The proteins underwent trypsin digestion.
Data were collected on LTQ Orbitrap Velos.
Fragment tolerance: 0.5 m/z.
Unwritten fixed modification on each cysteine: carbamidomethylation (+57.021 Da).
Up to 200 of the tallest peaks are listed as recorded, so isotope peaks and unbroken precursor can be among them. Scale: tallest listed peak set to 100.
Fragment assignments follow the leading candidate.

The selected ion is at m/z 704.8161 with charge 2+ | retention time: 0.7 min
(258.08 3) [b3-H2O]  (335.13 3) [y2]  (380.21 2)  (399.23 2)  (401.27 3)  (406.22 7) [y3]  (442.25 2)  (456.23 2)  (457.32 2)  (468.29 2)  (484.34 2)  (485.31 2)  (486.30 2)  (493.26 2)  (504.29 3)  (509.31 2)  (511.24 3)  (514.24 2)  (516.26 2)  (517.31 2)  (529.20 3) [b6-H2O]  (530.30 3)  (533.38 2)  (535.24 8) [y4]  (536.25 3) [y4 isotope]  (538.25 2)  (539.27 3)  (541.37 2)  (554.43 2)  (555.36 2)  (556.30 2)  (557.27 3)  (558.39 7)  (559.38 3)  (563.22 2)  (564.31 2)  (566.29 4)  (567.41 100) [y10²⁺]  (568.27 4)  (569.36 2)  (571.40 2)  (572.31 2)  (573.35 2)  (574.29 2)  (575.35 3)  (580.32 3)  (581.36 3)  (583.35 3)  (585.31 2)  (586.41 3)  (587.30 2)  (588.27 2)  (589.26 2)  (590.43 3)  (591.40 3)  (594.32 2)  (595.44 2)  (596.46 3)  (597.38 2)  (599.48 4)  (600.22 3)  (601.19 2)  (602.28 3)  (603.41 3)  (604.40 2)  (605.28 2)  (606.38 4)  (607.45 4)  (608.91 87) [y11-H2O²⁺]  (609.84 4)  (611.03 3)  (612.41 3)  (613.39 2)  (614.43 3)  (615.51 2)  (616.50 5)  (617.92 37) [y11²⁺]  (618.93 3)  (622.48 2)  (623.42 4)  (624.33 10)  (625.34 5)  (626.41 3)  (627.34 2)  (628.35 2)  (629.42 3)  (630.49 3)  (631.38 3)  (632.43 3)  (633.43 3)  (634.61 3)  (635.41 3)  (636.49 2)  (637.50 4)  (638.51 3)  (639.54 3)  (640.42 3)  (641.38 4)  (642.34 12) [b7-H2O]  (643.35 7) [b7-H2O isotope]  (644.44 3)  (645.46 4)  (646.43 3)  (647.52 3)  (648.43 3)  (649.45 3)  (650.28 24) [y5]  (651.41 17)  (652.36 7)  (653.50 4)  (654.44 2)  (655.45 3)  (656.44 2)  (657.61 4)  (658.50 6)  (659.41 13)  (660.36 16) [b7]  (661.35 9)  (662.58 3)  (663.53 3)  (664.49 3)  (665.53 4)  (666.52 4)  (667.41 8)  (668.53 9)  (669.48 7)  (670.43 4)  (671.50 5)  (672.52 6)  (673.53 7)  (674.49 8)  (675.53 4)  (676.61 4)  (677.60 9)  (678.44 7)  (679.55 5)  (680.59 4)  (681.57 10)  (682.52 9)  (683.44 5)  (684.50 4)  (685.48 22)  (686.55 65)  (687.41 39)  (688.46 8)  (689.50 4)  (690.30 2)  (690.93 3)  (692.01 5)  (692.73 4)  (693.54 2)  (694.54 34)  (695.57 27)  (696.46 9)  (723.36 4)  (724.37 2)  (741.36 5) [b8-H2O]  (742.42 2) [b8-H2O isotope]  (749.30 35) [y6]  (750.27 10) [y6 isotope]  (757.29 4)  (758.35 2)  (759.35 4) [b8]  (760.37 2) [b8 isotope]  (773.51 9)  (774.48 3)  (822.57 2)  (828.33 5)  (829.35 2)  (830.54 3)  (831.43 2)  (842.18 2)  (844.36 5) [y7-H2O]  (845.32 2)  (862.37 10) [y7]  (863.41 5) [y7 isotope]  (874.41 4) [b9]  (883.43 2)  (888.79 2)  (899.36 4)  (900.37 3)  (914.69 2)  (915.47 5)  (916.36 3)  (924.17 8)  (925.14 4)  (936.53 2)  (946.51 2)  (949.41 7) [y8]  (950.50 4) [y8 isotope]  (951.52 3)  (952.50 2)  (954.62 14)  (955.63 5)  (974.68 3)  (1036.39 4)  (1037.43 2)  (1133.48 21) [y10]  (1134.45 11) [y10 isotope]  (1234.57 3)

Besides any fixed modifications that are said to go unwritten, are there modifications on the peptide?
Modifications to report: none.

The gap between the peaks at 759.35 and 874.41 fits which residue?
Delta = 115.06; match: aspartate (D) (residue mass 115.03).

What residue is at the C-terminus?
That is arginine (R).

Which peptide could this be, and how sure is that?
  SSTPSSIVDEACR [0.99]

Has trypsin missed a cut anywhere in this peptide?
There are none.

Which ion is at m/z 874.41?
Peak m/z 874.41 -> b9: the first 9 residues (SSTPSSIVD), charge 1+.

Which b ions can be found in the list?
b7, b8 and b9.